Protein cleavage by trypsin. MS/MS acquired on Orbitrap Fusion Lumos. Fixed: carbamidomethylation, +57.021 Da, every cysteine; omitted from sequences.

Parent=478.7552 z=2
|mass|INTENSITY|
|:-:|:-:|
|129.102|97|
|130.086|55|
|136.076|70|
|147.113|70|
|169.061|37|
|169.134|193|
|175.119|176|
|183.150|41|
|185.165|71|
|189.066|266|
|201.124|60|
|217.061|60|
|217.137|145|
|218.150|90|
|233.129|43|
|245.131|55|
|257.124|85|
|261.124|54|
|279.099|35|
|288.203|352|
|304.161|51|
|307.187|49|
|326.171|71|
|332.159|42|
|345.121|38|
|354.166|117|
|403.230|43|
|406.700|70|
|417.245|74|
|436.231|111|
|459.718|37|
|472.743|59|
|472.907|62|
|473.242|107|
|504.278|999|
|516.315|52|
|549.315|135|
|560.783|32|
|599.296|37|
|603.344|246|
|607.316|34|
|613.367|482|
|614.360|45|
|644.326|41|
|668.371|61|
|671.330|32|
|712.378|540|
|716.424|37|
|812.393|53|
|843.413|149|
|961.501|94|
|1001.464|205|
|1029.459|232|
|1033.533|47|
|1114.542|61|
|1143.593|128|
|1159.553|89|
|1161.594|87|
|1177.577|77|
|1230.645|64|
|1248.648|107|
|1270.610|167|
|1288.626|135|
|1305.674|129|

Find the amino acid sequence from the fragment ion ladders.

From precursor m/z 478.7552 and charge 2+, the neutral mass comes to 955.496 Da.

y ions read from the C-terminal end; the starting point is water plus a proton (19.018):
y1 175.119: +156.101 = R
y3 436.231: +261.112 = maybe F + N; order not shown
y4 549.315: +113.084 = L/I
y5 712.378: +163.063 = Y
y6 843.413: +131.035 = M
From the last y ion up to MH+: 113.09 = L/I

These singly charged ions give only part of the sequence: LMYL[261.112]R. Any L could be I.

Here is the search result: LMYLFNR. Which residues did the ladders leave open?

261.112: FN, 261.111 by calculation
Its calculated mass is 955.495 Da, and the precursor gives 955.496.

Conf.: 98%
Fragment annotation: 175.119 y1+; 436.231 y3+; 549.315 y4+; 712.378 y5+; 843.413 y6+; 245.131 b2+; 217.137 a2+; 136.076 immonium Y